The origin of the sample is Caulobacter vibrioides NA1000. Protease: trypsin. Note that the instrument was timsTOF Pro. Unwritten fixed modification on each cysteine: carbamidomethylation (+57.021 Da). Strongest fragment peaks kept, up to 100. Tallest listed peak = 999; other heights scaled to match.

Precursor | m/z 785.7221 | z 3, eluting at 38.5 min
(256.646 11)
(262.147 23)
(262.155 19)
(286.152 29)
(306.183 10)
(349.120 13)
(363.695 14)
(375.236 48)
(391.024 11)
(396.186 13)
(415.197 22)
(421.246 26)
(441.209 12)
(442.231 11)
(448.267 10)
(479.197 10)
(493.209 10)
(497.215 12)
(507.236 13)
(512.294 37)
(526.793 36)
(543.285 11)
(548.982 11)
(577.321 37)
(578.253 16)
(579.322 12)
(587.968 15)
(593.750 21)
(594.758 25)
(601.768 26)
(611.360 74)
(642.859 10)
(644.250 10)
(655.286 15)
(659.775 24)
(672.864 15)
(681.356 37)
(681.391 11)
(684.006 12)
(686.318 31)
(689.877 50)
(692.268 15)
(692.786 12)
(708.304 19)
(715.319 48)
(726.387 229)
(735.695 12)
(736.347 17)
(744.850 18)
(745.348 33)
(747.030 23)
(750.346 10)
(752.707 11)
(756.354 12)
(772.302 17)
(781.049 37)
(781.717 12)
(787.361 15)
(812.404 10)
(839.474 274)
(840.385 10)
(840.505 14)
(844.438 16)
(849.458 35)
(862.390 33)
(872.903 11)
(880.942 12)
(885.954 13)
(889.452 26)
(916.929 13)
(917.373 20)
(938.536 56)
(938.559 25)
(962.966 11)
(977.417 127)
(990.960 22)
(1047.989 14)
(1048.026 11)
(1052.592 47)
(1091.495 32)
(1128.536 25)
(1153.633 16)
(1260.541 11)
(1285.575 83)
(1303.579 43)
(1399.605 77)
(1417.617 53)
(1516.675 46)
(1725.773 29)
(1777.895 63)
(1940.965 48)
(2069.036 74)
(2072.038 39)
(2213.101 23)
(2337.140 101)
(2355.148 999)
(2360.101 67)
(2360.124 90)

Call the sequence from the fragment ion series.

The precursor at m/z 785.7221 with charge 3+ has a neutral mass of 2354.144 Da.

y series, reading in from the C-terminus, initial value water plus a proton (19.018):
y2 262.155: +243.137 = possibly D + K, or R + S
y3 375.236: +113.081 = L/I
y4 512.294: +137.058 = H
y5 611.360: +99.066 = V
y6 726.387: +115.027 = D
y7 839.474: +113.087 = L/I
y8 938.536: +99.062 = V
y9 1052.592: +114.056 = N
y10 1153.633: +101.041 = T
y(n) 1777.895: +624.262 = a stretch that the mass alone does not identify
y(n) 1940.965: +163.070 = Y
Taking the last y ion from MH+ leaves 414.19 = a stretch that the mass alone does not identify

The b series goes from the N-terminus, and its starting value is a proton (1.007):
b2 286.152: +285.145 = possibly E + R, or V + W
b3 415.197: +129.045 = E
b4 578.253: +163.056 = Y
b5 715.319: +137.066 = H
b6 862.390: +147.071 = F
b7 977.417: +115.027 = D
b(n) 1303.579: +326.162 = a stretch that the mass alone does not identify
b(n) 1417.617: +114.038 = N
b(n) 1516.675: +99.058 = V

The complement of y 1153.633 lies 225.11 from b 977.417: possibly P + Q

That gives (285.145 Da)EYHFD(225.11 Da)TNVLDVHL(243.137 Da); these steps do not settle the rest. L stands for leucine or isoleucine, which have the same mass.

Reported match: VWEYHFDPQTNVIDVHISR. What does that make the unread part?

VW accounts for the 285.145 gap (calc. 285.148).
PQ accounts for the 225.11 gap (calc. 225.111).
SR accounts for the 243.137 gap (calc. 243.133).
Whole peptide: calculated 2354.144 Da, measured 2354.144.

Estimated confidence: almost certain, 99%
Matched peaks: 256.646 is y4^2, 262.155 is y2, 286.152 is b2, 306.183 is y5^2, 363.695 is y6^2, 375.236 is y3, 415.197 is b3, 441.209 is int. PQTN, 442.231 is int. NVID, 497.215 is int. HFDP, 512.294 is y4, 526.793 is y9^2, 577.321 is y10^2, 578.253 is b4, 601.768 is b9^2, 611.360 is y5, 681.356 is y12-NH3^2, 689.877 is y12^2, 715.319 is b5, 726.387 is y6, 750.346 is b12-NH3^2, 812.404 is y14-NH3^2, 839.474 is y7, 862.390 is b6, 872.903 is b14^2, 880.942 is y15-NH3^2, 889.452 is y15^2, 938.536 is y8, 977.417 is b7, 990.960 is b16^2, 1052.592 is y9, 1128.536 is y18^2, 1153.633 is y10, 1285.575 is b10-H2O, 1303.579 is b10, 1399.605 is b11-H2O, 1417.617 is b11, 1516.675 is b12, 1777.895 is y15, 1940.965 is y16, 2355.148 is precursor